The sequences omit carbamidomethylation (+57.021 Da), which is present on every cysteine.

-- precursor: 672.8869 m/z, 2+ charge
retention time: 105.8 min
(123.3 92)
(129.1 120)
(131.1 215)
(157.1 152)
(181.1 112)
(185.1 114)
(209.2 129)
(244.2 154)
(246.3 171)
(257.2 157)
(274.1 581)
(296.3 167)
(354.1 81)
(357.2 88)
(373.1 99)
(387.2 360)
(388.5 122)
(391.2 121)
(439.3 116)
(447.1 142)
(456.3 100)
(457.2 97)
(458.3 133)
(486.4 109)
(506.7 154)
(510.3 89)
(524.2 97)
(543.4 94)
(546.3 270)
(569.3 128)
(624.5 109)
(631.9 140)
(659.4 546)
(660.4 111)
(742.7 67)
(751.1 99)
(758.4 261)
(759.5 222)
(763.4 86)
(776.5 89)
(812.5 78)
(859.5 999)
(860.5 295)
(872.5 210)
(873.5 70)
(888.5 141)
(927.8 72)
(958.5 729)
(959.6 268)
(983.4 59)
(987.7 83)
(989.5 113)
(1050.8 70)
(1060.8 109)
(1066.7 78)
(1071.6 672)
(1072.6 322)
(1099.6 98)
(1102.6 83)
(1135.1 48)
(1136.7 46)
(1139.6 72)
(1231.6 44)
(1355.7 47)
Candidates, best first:
  LCLVTVLVNSAR (very strong)
Mods: only the fixed ones | Molecular formula: C58H105N17O17S | Precursor error: -0.2 ppm | Intensity explained: 57% | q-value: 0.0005 | From protein: Alpha-mannosidase 2x isoform X1 (man2a2, A0AC58IXE3) | Species: Danio rerio | Order not shown by the fragments: N9-S10, A11-R12
Matched peaks:
mz,ion
859.5,y8
958.5,y9
1071.6,y10
274.1,b2
659.4,y6
387.2,b3
1072.6,y10 M+1
860.5,y8 M+1
546.3,y5
959.6,y9 M+1
758.4,y7
246.3,y2
157.1,y1-H2O
447.1,y4
458.3,a4
569.3,b5-H2O
660.4,y6 M+1
1099.6,b10
1231.6,y11

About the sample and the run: Species of origin: Danio rerio. Conditions of this sample: material: extracellular vesicles. The enzyme used for digestion was trypsin. These are HCD spectra acquired on LTQ Orbitrap. Low-resolution MS/MS; allow 0.5 m/z on fragment masses.